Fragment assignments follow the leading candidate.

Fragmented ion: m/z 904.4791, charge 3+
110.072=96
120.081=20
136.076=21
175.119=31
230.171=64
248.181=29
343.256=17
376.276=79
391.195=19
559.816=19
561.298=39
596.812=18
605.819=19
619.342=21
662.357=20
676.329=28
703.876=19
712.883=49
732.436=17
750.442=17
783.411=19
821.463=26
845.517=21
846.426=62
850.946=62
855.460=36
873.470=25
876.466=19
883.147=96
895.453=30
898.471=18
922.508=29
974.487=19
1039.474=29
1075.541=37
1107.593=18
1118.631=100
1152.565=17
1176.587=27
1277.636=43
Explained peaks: 110.072 (imm(H)), 120.081 (imm(F)), 230.171 (tag ion), 376.276 (y1), 559.816 (y8 2+), 619.342 (b3), 732.436 (b4), 821.463 (y5), 845.517 (b5), 883.147 (prec-CH4SO 3+), 895.453 (b13 2+), 898.471 (prec-H2O 3+), 922.508 (y6), 1107.593 (b7), 1118.631 (y8)
Possible peptides:
* (+229.16)-QNFLLFDM(+15.99)TTHPVTNTTEK(+229.16), 90%
Mods: a TMT 6/10/11-plex tag on the N-terminus, oxidation on M8 and a TMT 6/10/11-plex tag on K19 | Chemical formula: C115[13C]8H193N27[15N]2O37S | Theoretical neutral mass: 2710.4042 Da | Explained intensity: 48% | Observed mass: 2710.415 Da | Order not fixed by the main ion series: Q1-F3, F6-D7, M8-H11, P12-V13, N15-E18

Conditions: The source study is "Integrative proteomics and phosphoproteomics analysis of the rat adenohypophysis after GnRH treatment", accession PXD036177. Material from Rattus norvegicus was analysed. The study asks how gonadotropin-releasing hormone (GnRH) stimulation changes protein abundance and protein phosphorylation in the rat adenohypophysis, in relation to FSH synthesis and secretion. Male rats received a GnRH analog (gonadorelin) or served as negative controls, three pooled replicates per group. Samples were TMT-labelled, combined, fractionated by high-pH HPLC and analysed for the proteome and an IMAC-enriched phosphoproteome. Sample details: material: adenohypophysis; multiplexed conditions: negative control and GnRH (gonadorelin) treated. Protease for the digest: trypsin. The instrument was Q Exactive HF, and the fragmentation method was HCD.